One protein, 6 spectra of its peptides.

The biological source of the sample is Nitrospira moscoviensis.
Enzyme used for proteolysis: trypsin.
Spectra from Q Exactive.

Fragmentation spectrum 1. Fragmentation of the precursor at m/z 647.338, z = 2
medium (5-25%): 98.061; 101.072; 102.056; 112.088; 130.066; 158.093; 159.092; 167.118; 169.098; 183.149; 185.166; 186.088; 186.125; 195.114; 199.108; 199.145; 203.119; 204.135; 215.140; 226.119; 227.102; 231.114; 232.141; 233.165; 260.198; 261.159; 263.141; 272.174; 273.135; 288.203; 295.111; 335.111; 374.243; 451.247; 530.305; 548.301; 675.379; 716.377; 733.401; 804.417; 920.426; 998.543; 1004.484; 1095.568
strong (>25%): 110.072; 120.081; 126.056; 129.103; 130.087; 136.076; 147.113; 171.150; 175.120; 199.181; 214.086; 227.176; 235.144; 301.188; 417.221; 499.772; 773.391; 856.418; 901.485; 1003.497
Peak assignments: 175.120 (y_1), 232.141 (y_2), 417.221 (y_4), 530.305 (y_5), 773.391 (y_8), 920.426 (y_9), 227.176 (b_2), 374.243 (b_3), 158.093 (y_1-NH3), 1003.497 (y_10-CH4SO), 199.181 (a_2), 101.072 (imm. Q), 102.056 (imm. E), 112.088 (imm. R-NH3), 120.081 (imm. F)
Candidate peptides:
- LLFM[Oxidation]GGEIGQGR - 0.99

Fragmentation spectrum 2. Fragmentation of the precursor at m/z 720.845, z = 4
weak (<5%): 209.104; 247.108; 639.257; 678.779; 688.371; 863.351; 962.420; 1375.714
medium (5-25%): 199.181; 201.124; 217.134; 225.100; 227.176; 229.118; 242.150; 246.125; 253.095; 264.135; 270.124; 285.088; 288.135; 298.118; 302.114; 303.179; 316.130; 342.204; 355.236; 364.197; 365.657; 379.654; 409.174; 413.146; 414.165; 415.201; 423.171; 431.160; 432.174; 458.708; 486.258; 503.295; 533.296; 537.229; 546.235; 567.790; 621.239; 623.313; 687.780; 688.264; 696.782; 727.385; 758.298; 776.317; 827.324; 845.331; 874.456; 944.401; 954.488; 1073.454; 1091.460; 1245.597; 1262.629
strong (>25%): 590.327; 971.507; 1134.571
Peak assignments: 303.179 (y_2), 503.295 (y_4), 590.327 (y_5), 727.385 (y_6), 364.197 (y_6²⁺), 874.456 (y_7), 971.507 (y_8), 486.258 (y_8²⁺), 1134.571 (y_9), 567.790 (y_9²⁺), 1262.629 (y_10), 1375.714 (y_11), 688.371 (y_11²⁺), 316.130 (b_2), 639.257 (b_5), 776.317 (b_6), 863.351 (b_7), 432.174 (b_7²⁺), 962.420 (b_8), 1091.460 (b_9), 546.235 (b_9²⁺), 696.782 (b_11²⁺), 954.488 (y_8-NH3), 1245.597 (y_10-NH3), 623.313 (y_10-NH3²⁺), 298.118 (b_2-H2O), 621.239 (b_5-H2O), 758.298 (b_6-H2O), 379.654 (b_6-H2O²⁺), 845.331 (b_7-H2O), 423.171 (b_7-H2O²⁺), 944.401 (b_8-H2O), 1073.454 (b_9-H2O), 537.229 (b_9-H2O²⁺), 687.780 (b_11-H2O²⁺), 288.135 (a_2), 199.181 (int(LL-CO)), 201.124 (int(SL)), 209.104 (int(AH)), 225.100 (int(HS)), 227.176 (int(LL)), 229.118 (int(VE)), 242.150 (int(LQ)), 253.095 (int(HD)), 302.114 (int(WD)), 342.204 (int(DLL)), 355.236 (int(LLQ)), 413.146 (int(EWD-H2O)), 415.201 (int(VEW)), 431.160 (int(EWD))
Candidate peptides:
- EWAHDHSVEWDLLQYPFHSSLQR - 0.99

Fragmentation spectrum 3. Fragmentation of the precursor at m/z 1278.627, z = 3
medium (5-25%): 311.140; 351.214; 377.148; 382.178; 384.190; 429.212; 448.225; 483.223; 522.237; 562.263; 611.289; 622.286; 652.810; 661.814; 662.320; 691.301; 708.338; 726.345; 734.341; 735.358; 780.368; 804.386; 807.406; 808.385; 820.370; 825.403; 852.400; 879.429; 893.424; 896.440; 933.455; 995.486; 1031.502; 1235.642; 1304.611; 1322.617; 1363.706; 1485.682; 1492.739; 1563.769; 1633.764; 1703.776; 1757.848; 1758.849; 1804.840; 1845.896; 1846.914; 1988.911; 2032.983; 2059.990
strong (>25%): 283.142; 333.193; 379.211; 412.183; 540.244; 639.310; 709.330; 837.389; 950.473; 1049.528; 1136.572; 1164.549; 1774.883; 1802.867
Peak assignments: 333.193 (y_2), 448.225 (y_3), 562.263 (y_4), 709.330 (y_5), 780.368 (y_6), 837.389 (y_7), 950.473 (y_8), 1136.572 (y_10), 1235.642 (y_11), 1363.706 (y_12), 1492.739 (y_13), 1563.769 (y_14), 1774.883 (y_16), 1845.896 (y_17), 379.211 (b_4), 735.358 (b_7), 893.424 (b_9), 1049.528 (b_11), 1164.549 (b_12), 611.289 (b_13²⁺), 1322.617 (b_14), 661.814 (b_14²⁺), 1485.682 (b_15), 1703.776 (b_17), 852.400 (b_17²⁺), 1802.867 (b_18), 1988.911 (b_19), 2059.990 (b_20), 382.178 (y_6-NH3²⁺), 820.370 (y_7-NH3), 933.455 (y_8-NH3), 1757.848 (y_16-NH3), 879.429 (y_16-NH3²⁺), 804.386 (b_8-H2O), 1031.502 (b_11-H2O), 1304.611 (b_14-H2O), 652.810 (b_14-H2O²⁺), 734.341 (b_15-H2O²⁺), 351.214 (a_4), 283.142 (int(APN)), 311.140 (int(YF)), 377.148 (int(FND)), 412.183 (int(PNAE)), 483.223 (int(TYFA)), 540.244 (int(PNAEQ)), 639.310 (int(PNAEQV)), 662.320 (b_14²⁺+i), 1758.849 (y_16-NH3+i), 1846.914 (y_17+i)
Candidate peptides:
- LGAHPMQSAGVDGTYFAVWAPNAEQVSVIGAFNDWK - 0.99

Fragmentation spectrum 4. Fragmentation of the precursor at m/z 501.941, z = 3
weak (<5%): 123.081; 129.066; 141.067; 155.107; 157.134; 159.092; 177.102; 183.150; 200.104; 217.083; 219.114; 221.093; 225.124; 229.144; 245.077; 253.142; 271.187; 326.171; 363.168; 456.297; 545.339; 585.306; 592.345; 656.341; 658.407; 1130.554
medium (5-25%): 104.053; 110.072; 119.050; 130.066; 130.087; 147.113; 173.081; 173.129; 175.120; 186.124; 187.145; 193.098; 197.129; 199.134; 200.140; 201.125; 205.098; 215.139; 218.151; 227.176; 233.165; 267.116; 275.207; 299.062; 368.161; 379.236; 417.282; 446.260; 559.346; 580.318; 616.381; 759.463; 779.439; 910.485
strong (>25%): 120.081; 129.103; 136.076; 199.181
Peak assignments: 147.113 (y_1), 275.207 (y_2), 417.282 (y_4), 545.339 (y_5), 616.381 (y_6), 779.439 (y_7), 910.485 (y_8), 1130.554 (y_10), 227.176 (b_2), 129.103 (y_1-H2O), 130.087 (y_1-NH3), 199.181 (a_2), 177.102 (int(FG-CO)), 193.098 (int(GY-CO)), 200.104 (int(AQ)), 200.140 (int(AK)), 205.098 (int(FG)), 221.093 (int(GY)), 363.168 (int(YAQ)), 368.161 (int(FGY)), 104.053 (imm. M), 120.081 (imm. F), 136.076 (imm. Y)
Candidate peptides:
- LLFGYMYAQAAKK - 0.99

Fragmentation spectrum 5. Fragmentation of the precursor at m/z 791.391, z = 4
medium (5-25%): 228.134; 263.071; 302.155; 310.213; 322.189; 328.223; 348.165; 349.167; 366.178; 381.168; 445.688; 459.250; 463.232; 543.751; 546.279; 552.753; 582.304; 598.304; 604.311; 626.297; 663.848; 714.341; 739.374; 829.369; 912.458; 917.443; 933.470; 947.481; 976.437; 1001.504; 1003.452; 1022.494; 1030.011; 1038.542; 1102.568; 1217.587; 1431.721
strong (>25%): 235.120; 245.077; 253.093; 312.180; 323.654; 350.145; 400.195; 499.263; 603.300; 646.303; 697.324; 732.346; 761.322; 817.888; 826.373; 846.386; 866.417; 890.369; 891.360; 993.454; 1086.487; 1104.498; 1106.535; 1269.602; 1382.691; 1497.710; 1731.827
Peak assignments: 322.189 (y_2), 459.250 (y_3), 546.279 (y_4), 603.300 (y_5), 302.155 (y_5²⁺), 732.346 (y_6), 846.386 (y_7), 993.454 (y_8), 1106.535 (y_9), 1269.602 (y_10), 1382.691 (y_11), 1497.710 (y_12), 817.888 (y_13²⁺), 1731.827 (y_14), 866.417 (y_14²⁺), 1030.011 (y_17²⁺), 400.195 (b_4), 499.263 (b_5), 646.303 (b_6), 323.654 (b_6²⁺), 761.322 (b_7), 381.168 (b_7²⁺), 890.369 (b_8), 445.688 (b_8²⁺), 1003.452 (b_9), 1104.498 (b_10), 552.753 (b_10²⁺), 1217.587 (b_11), 1431.721 (b_13), 947.481 (b_17²⁺), 714.341 (y_6-H2O), 829.369 (y_7-NH3), 976.437 (y_8-NH3), 626.297 (y_10-H2O²⁺), 582.304 (b_6-CH4SO), 697.324 (b_7-CH4SO), 826.373 (b_8-CH4SO), 1086.487 (b_10-H2O), 543.751 (b_10-H2O²⁺), 235.120 (int(PH)), 245.077 (int(DE)), 253.093 (int(HD)), 263.071 (int(M[Oxidation]D)), 310.213 (int(ITI-H2O)), 328.223 (int(ITI)), 350.145 (int(PHD)), 366.178 (int(HDL)), 463.232 (int(PHDL)), 739.374 (int(PHDLYL))
Candidate peptides:
- RGADVM[Oxidation]DEITILTPHDLYLFNEGSHFR - 0.99

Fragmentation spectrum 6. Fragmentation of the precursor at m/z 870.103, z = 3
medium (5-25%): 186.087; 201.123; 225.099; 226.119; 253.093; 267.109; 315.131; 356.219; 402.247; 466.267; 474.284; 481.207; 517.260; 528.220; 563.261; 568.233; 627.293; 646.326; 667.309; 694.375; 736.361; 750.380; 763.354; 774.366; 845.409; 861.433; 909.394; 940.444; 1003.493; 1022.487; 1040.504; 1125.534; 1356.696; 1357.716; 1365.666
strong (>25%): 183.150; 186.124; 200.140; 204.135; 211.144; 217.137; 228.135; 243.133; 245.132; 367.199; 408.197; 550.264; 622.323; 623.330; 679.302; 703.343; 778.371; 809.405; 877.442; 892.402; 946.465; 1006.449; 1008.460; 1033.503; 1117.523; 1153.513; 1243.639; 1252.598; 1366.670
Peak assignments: 204.135 (y_2), 367.199 (y_3), 466.267 (y_4), 694.375 (y_6), 809.405 (y_7), 946.465 (y_8), 1033.503 (y_9), 1243.639 (y_11), 622.323 (y_11²⁺), 245.132 (b_2), 408.197 (b_3), 763.354 (b_6), 892.402 (b_7), 1006.449 (b_8), 1153.513 (b_9), 1252.598 (b_10), 1365.666 (b_11), 1022.487 (b_17²⁺), 186.124 (y_2-H2O), 217.137 (a_2), 183.150 (int(LP-CO)), 201.123 (int(LS)), 211.144 (int(LP)), 225.099 (int(SH)), 253.093 (int(HD)), 267.109 (int(HE)), 481.207 (int(HDEV)), 528.220 (int(FHEN)), 550.264 (int(PLSHD)), 679.302 (int(PLSHDE))
Candidate peptides:
- MLYAFHENFVLPLSHDEVVYGK - 0.99

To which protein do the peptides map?
1,4-alpha-glucan branching enzyme GlgB (glgB, A0A0K2GH17).

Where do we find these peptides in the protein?
RGADVMDEITILTPHDLYLFNEGSHFR (6-32), LGAHPMQSAGVDGTYFAVWAPNAEQVSVIGAFNDWK (37-72), MLYAFHENFVLPLSHDEVVYGK (428-449), LLFGYMYAQAAKK (469-481), LLFMGGEIGQGR (482-493), EWAHDHSVEWDLLQYPFHSSLQR (494-516).

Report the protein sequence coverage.
The coverage comes to 133 of 645 residues, or 21%.